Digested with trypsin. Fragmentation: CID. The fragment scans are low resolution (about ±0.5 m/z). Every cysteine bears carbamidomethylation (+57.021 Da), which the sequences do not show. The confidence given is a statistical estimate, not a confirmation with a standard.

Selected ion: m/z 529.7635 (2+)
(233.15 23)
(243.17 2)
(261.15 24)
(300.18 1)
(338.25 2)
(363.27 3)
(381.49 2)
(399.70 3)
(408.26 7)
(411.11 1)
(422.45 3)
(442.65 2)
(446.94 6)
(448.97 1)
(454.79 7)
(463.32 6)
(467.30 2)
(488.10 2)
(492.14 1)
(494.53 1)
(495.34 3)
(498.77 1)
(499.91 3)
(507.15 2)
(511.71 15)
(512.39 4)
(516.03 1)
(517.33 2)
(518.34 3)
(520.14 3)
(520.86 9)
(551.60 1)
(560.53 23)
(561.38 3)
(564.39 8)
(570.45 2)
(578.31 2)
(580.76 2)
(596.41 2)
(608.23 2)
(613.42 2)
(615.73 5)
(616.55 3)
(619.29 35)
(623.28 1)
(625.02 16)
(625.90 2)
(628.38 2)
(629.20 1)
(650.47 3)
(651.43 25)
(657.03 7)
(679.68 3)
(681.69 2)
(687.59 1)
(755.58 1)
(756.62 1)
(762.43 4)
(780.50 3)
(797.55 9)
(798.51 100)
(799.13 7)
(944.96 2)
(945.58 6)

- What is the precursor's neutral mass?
  The expression (m/z − 1.00728) × 2 evaluates to 1057.512 Da.

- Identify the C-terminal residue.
  R, that is, arginine.

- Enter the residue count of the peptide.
  Length: 8 residues.

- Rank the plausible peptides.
  IFFSTYDR[+10.0083], probability 0.99

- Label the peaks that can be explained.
  233.15	a(2)
261.15	b(2)
408.26	b(3)
463.32	y(3)
495.34	b(4)
520.86	prec-18(2+)
564.39	y(4)
651.43	y(5)
780.50	y(6)-18
798.51	y(6)
945.58	y(7)

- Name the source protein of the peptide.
  6-phosphogluconate dehydrogenase, decarboxylating (NWMN_2201, A0A0H3KID5), residues 159 to 166.

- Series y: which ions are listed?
  y3, y4, y5, y6 and y7.

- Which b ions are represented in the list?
  b2, b3 and b4.